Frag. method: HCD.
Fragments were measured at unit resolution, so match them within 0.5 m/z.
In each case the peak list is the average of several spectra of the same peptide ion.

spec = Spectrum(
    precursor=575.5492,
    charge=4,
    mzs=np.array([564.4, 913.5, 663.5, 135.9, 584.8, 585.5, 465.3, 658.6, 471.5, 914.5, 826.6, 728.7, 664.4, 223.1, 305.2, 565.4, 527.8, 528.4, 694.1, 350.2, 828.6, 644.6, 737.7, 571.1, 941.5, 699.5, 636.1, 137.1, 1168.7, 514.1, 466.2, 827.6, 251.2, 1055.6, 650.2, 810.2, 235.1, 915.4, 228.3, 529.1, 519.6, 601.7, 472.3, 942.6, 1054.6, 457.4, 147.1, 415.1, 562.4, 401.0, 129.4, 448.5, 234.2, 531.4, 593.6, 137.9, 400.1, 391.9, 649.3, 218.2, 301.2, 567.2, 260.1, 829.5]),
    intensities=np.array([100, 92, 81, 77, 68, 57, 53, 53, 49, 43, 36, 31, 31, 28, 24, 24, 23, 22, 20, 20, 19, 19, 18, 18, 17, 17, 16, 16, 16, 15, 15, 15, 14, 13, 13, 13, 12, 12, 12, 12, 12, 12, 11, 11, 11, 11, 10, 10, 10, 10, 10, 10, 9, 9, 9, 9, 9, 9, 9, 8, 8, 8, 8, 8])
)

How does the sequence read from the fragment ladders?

The precursor appears at m/z 575.5492 with charge 4+; its neutral mass is 2298.168 Da.

y ladder from the C-terminus, baseline water + proton = 19.018:
y1 147.1: +128.1 = K/Q
y2 218.2: +71.1 = A
y3 305.2: +87.0 = S
y? 465.3: +160.1 = possibly C + G
y? 564.4: +99.1 = V
y? 663.5: +99.1 = V
y? 826.6: +163.1 = Y
y? 913.5: +86.9 = S
Step from the final y ion to the whole peptide (MH+): 1385.7 = a stretch that the mass alone does not identify

From a start of one proton (1.007), the b ions read from the N-terminal end:
b? 699.5: +698.5 = a stretch that the mass alone does not identify
b? 828.6: +129.1 = E
b? 941.5: +112.9 = L/I
b? 1054.6: +113.1 = L/I
b? 1168.7: +114.1 = N

Given the precursor mass, the b ion at 1168.7 and the y ion at 913.5 break bonds that are 218.0 apart: possibly A + F, or A + M(+15.99), or C + D, or M + S

Partial sequence: <gap 698.5>ELLN<gap 218.0>SYVV<gap 160.1>SA(K/Q). I and L are not distinguished.

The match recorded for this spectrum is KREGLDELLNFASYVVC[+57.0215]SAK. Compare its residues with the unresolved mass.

KREGLD accounts for the 698.5 gap (calc. 698.371).
FA accounts for the 218.0 gap (calc. 218.106).
C[+57.0215] accounts for the 160.1 gap (calc. 160.031).
Calculated mass 2298.168 Da; observed 2298.168 Da.

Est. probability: 99%
Ions assigned:
y(1) +K 147.1
y(2) +A 218.2
y(3) +S 305.2
y(4) +C[+57.0215] 465.3
y(5) +V 564.4
y(6) +V 663.5
y(7) +Y 826.6
y(8) +S 913.5
b(6) 699.5
b(6)++ 350.2
b(7) +E 828.6
b(7)++ 415.1
b(8) +L 941.5
b(9) +L 1054.6
b(10) +N 1168.7
b(10)++ 584.8
b(11)++ +F 658.6
b(12)++ +A 694.1
b(13)++ +S 737.7
b(13)-H2O++ 728.7
b(14)-H2O++ 810.2
b(8)++ or b(4) 471.5
precursor-H2O++++ 571.1
y(4) M+1 466.2
y(5) M+1 565.4
y(6) M+1 664.4
y(7) M+1 827.6
b(7) M+1 829.5
y(8) M+1 914.5
b(8) M+1 942.6